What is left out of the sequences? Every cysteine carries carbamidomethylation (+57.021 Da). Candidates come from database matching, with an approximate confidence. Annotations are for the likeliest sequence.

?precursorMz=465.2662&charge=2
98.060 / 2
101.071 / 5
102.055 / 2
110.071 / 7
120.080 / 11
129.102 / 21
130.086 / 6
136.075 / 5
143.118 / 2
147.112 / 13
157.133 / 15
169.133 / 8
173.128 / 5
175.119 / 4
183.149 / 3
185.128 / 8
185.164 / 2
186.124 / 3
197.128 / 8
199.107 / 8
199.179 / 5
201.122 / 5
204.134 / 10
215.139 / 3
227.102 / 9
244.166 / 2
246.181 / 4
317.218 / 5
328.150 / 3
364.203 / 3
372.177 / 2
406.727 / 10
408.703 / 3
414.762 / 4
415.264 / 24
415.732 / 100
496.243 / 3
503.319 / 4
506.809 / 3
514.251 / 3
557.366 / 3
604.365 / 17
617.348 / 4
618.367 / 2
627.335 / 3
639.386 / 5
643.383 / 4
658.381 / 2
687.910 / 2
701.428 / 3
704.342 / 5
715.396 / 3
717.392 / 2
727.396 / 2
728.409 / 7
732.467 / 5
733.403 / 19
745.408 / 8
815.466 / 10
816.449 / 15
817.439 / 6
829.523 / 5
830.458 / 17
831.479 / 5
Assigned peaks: 102.055 is Imm-E; 129.102 is y1-H2O; 130.086 is y1-NH3; 147.112 is y1; 169.133 is a2; 186.124 is y2-H2O; 197.128 is b2; 199.107 is internal-PE-CO; 204.134 is y2; 227.102 is internal-PE; 317.218 is y3; 328.150 is internal-PET; 406.727 is y8-H2O 2+; 415.732 is y8 2+; 496.243 is b5-H2O; 503.319 is y5; 514.251 is b5; 604.365 is y6; 627.335 is internal-PETSVL; 715.396 is y7-H2O; 733.403 is y7; 830.458 is y8
Ranking:
1. VPETSVLGK, probability 99%
Precursor mass error: -5.5 ppm
Matched intensity: 55%
Cleavages seen: 8 of 8
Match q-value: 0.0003
Measured neutral mass: 928.518 Da
Order not shown by the fragments: none

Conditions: Sample source (organism): Cricetulus griseus. Experimental condition: strain: CHO-K1 (monoclonal antibody producing); material: cells; medium: SFM-II; treatment: temperature shift to 31 °C. The proteins underwent trypsin digestion. The spectra come from Orbitrap Eclipse, and fragmentation was by HCD.